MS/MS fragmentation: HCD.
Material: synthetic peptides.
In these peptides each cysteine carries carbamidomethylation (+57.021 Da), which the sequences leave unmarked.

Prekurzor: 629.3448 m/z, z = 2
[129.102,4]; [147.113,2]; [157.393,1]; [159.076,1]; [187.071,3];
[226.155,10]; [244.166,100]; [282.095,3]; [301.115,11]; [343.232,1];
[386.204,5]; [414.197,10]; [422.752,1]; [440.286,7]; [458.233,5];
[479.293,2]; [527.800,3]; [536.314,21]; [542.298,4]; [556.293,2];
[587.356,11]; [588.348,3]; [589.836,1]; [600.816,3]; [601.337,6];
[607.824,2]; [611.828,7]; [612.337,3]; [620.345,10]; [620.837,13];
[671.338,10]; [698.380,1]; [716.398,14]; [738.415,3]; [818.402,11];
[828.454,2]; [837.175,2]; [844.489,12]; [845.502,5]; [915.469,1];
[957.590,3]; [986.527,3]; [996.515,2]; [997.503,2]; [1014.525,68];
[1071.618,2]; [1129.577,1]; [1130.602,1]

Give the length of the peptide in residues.
11 amino acid residues.

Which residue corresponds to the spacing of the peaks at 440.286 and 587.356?
The separation is 147.070, consistent with phenylalanine (F) at residue mass 147.068.

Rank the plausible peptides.
GENLKEFPVPK
ID confidence: secure

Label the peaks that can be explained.
  147.113 y1 +K
  244.166 y2 +P
  343.232 y3 +V
  440.286 y4 +P
  587.356 y5 +F
  716.398 y6 +E
  844.489 y7 +K
  422.752 y7²⁺
  479.293 y8²⁺ +L
  1071.618 y9 +N
  536.314 y9²⁺
  187.071 b2 +GE
  301.115 b3 +N
  414.197 b4 +L
  542.298 b5 +K
  671.338 b6 +E
  818.402 b7 +F
  915.469 b8 +P
  458.233 b8²⁺
  1014.525 b9 +V
  556.293 b10²⁺ +P
  129.102 y1-H2O
  226.155 y2-H2O
  698.380 y6-H2O
  527.800 y9-NH3²⁺
  996.515 b9-H2O
  997.503 b9-NH3
  159.076 a2
  386.204 a4
  986.527 a9
  620.345 precursor-H2O²⁺
  620.837 precursor-NH3²⁺

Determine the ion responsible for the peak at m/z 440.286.
The peak at m/z 440.286 is assigned to y4, which represents the last 4 residues (PVPK), charge 1+.

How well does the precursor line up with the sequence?
Taking 629.3455 as the calculated m/z, the error equals -1.1 ppm.

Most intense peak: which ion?
That peak, m/z 244.166, is y2: the last 2 residues (PK), charge 1+.

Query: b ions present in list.
b2, b3, b4, b5, b6, b7, b8, b9 and b10.